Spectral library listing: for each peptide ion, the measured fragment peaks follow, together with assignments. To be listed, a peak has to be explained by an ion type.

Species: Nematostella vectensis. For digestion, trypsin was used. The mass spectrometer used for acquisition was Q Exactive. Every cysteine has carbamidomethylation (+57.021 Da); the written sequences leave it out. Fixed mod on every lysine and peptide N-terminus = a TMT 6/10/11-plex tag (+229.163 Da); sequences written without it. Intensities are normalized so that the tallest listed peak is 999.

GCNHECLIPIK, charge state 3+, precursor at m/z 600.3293
102.055 31 E immonium
110.071 186 H immonium
133.043 32 C(cam) immonium
183.149 72 internal IP-CO
211.143 19 internal IP
230.169 142 tag ion
246.126 45 internal CL-CO
272.069 20 internal EC-H2O
274.121 29 internal CL
290.079 34 internal EC
376.274 422 y1
403.164 14 internal ECL
447.221 17 b2
485.195 22 b6-H2O++
489.358 130 y2
533.268 24 a3
568.400 14 y3-H2O
586.410 999 y3
670.327 402 a4
681.293 32 b4-NH3
698.321 397 b4
699.494 87 y4
799.369 148 a5
810.337 47 b5-NH3
827.364 622 b5
959.399 380 a6
970.368 83 b6-NH3
972.608 13 y6
987.393 904 b6
1072.483 160 a7
1100.477 141 b7
1185.565 23 a8
1213.560 15 b8
Certainty: 0.99

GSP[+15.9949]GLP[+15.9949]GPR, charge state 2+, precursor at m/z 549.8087
112.087 126 R-NH3 immonium
143.081 54 internal P[+15.9949]G-CO
155.080 37 internal GP
157.107 40 y1-H2O
171.076 126 internal P[+15.9949]G
175.118 220 y1
230.169 440 tag ion
255.144 425 y2-NH3
259.196 46 a1
272.171 102 y2
284.158 28 internal P[+15.9949]GL
287.190 190 b1
312.165 83 y3-NH3
346.228 147 a2
356.211 27 b2-H2O
374.222 325 b2
425.213 999 y4-NH3
442.239 251 y4
516.296 31 a4
540.801 108 parent-H2O++
544.291 511 b4
555.323 23 y5
612.345 26 y6
629.380 790 a5
657.375 908 b5
708.362 55 y7-NH3
725.392 292 y7
770.421 41 b6
799.451 41 a7
812.424 123 y8
827.443 292 b7
Certainty: 0.90

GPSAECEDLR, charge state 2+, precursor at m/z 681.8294
102.055 36 E immonium
112.087 27 R-NH3 immonium
133.043 21 C(cam) immonium
158.092 67 y1-NH3
175.118 273 y1
201.123 16 internal DL-CO
229.117 12 internal DL
230.169 232 tag ion
259.196 43 a1
271.175 56 y2-NH3
272.070 14 internal EC-H2O
287.191 93 b1
288.202 999 y2
290.079 18 internal EC
403.229 34 y3
405.106 39 internal CED
443.281 13 a3
471.275 20 b3
514.318 29 a4
538.735 14 y9++
542.312 58 b4
643.359 33 a5
671.354 124 b5
692.301 45 y5
803.390 27 a6
821.341 12 y6
831.384 49 b6
892.380 21 y7
932.432 28 a7
960.425 51 b7
979.408 13 y8
1057.435 23 b8-H2O
1075.453 510 b8
Certainty: 0.99

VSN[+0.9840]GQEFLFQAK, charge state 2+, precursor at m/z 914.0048
120.081 111 F immonium
230.169 999 tag ion
301.242 156 a1
329.237 182 b1
376.274 381 y1
390.199 80 internal EFL
416.271 39 b2
447.311 191 y2
531.296 284 b3
575.369 98 y3
688.383 41 a5
716.378 53 b5
722.439 107 y4
835.522 44 y5
845.418 124 b6
982.587 38 y6
992.484 82 b7
1105.570 73 b8
1252.631 39 b9
1296.711 58 y9
Certainty: 0.99

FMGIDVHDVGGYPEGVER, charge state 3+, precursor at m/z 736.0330
110.071 999 H immonium
120.081 47 F immonium
136.075 75 Y immonium
175.118 206 y1
227.101 30 internal PE
230.169 221 tag ion
237.134 77 internal VH
253.092 195 internal HD
284.123 32 internal PEG
349.243 42 a1
352.160 105 internal DVH
377.238 131 b1
383.192 26 internal PEGV
460.250 101 y4
508.279 51 b2
565.299 85 b3
650.390 26 a4
669.319 45 y6-NH3
678.382 56 b4
686.344 138 y6
793.408 645 b5
864.484 30 a6
892.477 225 b6
906.429 55 y8
963.449 269 y9
1029.536 57 b7
1062.518 188 y10
1144.562 225 b8
1177.544 194 y11
1314.601 30 y12
1357.675 28 b11
Certainty: 0.99